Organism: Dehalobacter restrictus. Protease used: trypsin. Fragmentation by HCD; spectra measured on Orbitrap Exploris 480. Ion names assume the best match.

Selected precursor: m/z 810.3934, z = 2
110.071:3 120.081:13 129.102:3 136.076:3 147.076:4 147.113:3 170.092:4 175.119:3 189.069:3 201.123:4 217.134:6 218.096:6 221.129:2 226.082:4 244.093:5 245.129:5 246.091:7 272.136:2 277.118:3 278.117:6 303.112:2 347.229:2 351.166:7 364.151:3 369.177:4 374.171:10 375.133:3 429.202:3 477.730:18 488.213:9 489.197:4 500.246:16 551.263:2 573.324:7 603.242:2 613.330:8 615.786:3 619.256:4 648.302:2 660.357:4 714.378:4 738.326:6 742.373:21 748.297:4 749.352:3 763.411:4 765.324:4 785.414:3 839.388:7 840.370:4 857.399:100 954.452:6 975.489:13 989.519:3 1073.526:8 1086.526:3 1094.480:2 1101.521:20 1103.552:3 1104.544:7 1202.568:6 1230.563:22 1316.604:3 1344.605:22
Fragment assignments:
120.08 immonium F
129.10 y1-H2O
147.11 y1
347.23 y3
351.17 b4-H2O
369.18 b4
573.32 y5
660.36 y6
989.52 y9
1086.53 y10-H2O
1104.54 y10
Match: [Gln->pyro-Glu]-QGVTFDSELSPESLK
Reliability: fairly confident
Close rivals: none
Formula: C71H110N16O27; Calculated mass: 1618.7726 Da; Explained intensity: 12%; Backbone bonds with an ion: 7 of 14; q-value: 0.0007; Protein: Pyruvate, phosphate dikinase (GQ588_03370, A0A857DGC1); Position in protein: 165-179; Measured neutral mass: 1618.772 Da; Order not shown by the fragments: Q1-T4, S7-L9, P11-E12, S13-L14
Probable co-eluting peptide: KM[Oxidation]GDTVTFESVIQPDALEFQR (3+), giving y1 175.12, b6 648.30, b7 749.35, y6 763.41, y8 975.49, y9 1103.55